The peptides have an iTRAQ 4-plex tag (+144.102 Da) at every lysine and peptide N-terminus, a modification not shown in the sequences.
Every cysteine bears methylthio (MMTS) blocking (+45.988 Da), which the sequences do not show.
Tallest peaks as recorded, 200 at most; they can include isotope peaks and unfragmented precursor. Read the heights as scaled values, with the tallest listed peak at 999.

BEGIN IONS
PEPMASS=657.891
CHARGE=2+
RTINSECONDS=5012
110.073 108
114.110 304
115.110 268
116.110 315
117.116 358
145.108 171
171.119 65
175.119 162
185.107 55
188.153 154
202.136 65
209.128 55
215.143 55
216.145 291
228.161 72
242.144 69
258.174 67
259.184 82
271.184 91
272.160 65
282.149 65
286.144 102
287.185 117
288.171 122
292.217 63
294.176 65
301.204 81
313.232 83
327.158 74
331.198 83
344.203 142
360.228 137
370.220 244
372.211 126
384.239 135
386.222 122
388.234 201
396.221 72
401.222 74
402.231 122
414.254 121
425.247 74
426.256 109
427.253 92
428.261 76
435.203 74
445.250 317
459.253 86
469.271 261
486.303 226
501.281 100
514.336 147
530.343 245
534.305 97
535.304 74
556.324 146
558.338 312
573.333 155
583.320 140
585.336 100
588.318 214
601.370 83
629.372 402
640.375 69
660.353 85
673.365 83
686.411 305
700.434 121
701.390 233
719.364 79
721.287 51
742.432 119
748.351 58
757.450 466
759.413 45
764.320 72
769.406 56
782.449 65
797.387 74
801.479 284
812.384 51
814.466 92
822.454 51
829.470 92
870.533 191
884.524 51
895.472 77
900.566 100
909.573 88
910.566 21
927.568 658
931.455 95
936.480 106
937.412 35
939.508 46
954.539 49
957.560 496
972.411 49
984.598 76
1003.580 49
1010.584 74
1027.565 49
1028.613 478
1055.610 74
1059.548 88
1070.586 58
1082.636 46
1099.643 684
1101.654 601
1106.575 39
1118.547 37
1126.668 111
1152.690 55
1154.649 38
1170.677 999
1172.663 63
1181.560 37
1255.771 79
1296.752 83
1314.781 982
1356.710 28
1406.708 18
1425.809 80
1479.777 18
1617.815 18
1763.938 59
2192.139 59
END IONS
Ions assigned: 175.119 y1 | 486.303 y4 | 573.333 y5 | 686.411 y6 | 757.450 y7 | 870.533 y8 | 927.568 y9 | 1028.613 y10 | 1099.643 y11 | 216.145 b1 | 287.185 b2 | 388.234 b3 | 445.250 b4 | 558.338 b5 | 629.372 b6 | 469.271 y4-NH3 | 427.253 y8-NH3^2 | 1010.584 y10-H2O | 1082.636 y11-NH3 | 370.220 b3-H2O | 188.153 a1 | 259.184 a2 | 530.343 a5 | 1314.781 prec | 272.160 internal TGL | 145.108 cleaved tag | 114.110 reporter | 115.110 reporter | 116.110 reporter | 117.116 reporter
ID: AATGLALSPTLR [confident]
Chemical formula: C55[13C]3H103N16[15N]O17; Cleavages seen: 9 of 11; Organism: Acidithiobacillus ferrooxidans; Order not shown by the fragments: P9-L11

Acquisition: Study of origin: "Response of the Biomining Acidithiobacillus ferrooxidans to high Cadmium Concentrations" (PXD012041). This sample is of Acidithiobacillus ferrooxidans ATCC 53993 origin. Conditions of this sample: strain: ATCC 53993; material: cells; itraq mix: control (114), adapted to 100 mM CdSO4 (115), 60 min shock in 75 mM CdSO4 (116). Proteins were subjected to digestion with trypsin. Instrument | TripleTOF 5600.